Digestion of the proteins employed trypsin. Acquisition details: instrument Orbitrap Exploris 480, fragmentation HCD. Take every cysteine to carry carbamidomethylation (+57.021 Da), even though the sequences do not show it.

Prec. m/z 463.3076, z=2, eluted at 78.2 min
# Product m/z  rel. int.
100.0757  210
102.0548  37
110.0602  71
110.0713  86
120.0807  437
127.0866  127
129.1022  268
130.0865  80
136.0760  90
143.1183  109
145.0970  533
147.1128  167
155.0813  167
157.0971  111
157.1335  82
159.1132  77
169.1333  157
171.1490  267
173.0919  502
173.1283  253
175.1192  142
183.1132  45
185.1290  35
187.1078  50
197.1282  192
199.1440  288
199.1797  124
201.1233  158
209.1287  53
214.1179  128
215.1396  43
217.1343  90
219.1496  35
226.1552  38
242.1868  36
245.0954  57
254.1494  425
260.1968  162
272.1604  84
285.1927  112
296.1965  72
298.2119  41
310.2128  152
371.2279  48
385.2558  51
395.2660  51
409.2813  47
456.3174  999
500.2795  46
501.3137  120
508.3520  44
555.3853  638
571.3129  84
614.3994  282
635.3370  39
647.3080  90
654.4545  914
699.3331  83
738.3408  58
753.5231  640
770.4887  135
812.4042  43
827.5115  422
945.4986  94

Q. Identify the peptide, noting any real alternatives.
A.
  ATVVVPVLK	high, 99%

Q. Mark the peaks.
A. y1-H2O at 129.1022 | y1-NH3 at 130.0865 | a2 at 145.0970 | y1 at 147.1128 | b2-H2O at 155.0813 | int(VP-CO) at 169.1333 | int(VV-CO) at 171.1490 | b2 at 173.0919 | int(TV-CO) at 173.1283 | int(TV-H2O) at 183.1132 | int(VP) at 197.1282 | int(VV) at 199.1440 | int(TV) at 201.1233 | y2-H2O at 242.1868 | b3-H2O at 254.1494 | y2 at 260.1968 | b3 at 272.1604 | int(VVP) at 296.1965 | int(VVV) at 298.2119 | int(PVL) at 310.2128 | b4 at 371.2279 | int(VVVP) at 395.2660 | int(VPVL) at 409.2813 | y4 at 456.3174 | y5 at 555.3853 | y6 at 654.4545 | y7 at 753.5231

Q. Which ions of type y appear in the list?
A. y1, y2, y4, y5, y6 and y7.

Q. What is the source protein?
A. GTPase HflX (hflX, Q1MGZ0, Rhizobium johnstonii), residues 3 to 11 (other genes whose proteins hold it: 1).

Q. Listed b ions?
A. b2, b3 and b4.